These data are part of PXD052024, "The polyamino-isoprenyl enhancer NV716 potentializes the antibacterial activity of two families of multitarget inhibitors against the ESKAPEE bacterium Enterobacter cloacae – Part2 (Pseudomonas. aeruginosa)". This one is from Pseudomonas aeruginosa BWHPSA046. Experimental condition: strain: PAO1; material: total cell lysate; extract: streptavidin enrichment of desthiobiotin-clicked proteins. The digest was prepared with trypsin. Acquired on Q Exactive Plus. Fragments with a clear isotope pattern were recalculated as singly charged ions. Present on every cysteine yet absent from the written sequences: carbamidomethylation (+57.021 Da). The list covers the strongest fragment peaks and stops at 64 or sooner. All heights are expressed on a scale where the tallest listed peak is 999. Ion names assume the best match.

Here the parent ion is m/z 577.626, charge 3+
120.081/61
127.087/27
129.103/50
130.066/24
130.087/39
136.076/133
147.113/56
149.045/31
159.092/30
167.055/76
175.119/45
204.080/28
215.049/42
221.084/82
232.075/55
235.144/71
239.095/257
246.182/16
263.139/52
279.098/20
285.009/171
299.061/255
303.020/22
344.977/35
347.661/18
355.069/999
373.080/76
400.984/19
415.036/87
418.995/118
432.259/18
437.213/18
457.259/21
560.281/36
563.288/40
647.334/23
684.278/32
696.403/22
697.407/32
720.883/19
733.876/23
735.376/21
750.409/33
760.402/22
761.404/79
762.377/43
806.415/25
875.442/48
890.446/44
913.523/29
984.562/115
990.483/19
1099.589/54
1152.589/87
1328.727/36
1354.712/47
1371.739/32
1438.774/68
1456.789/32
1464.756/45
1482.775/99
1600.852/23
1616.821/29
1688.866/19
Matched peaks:
147.113	y1 +K
246.182	y2 +V
432.259	y3 +W
913.523	y7
984.562	y8 +A
1099.589	y9 +D
1371.739	y11 +TK(+43.01)
750.409	y12++ +Q
232.075	b2 +AC
129.103	y1-H2O
130.087	y1-NH3
1354.712	y11-NH3
1482.775	y12-NH3
204.080	a2
159.092	Imm-W
Likeliest peptide: ACQTK(+43.01)DAPIRDWVK
Estimated confidence: 85%
Also possible: another sequence or form, 15%
Mods: carbamylation on K5
Molecular formula: C74H119N23O23S
Theoretical neutral mass: 1729.8570 Da
Share of listed intensity explained: 16%
Backbone bonds with an ion: 8 of 13
Neutral mass: 1729.856 Da